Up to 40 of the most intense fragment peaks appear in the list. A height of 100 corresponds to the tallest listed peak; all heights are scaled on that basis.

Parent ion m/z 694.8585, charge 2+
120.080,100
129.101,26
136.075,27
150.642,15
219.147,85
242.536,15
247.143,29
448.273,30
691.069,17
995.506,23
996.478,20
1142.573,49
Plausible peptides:
- VFFGEDFVTVTK (90%)
Formula: C67H97N13O19 | Theoretical neutral mass: 1387.7024 Da | Precursor error: +0.1 ppm | Bond coverage: 3 of 11 | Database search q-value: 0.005 | Protein: NFU1 iron-sulfur cluster scaffold homolog, mitochondrial (nfu-1, Q21915) | Taxon: Caenorhabditis elegans
Fragment assignments:
120.080,100 (imm F)
129.101,26 (y1-H2O)
136.075,27 (unknown)
150.642,15 (unknown)
219.147,85 (a2)
242.536,15 (unknown)
247.143,29 (b2)
448.273,30 (y4)
691.069,17 (unknown)
995.506,23 (y9)
996.478,20 (unknown)
1142.573,49 (y10)

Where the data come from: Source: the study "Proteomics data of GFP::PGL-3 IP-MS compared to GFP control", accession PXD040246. This sample is of Caenorhabditis elegans origin. Sample conditions: material: embryos; treatment: heat stress (26 °C); extract: GFP-Trap immunoprecipitation. Protein cleavage by trypsin. The peptide ions were fragmented by HCD; the mass spectrometer was Orbitrap Exploris 480.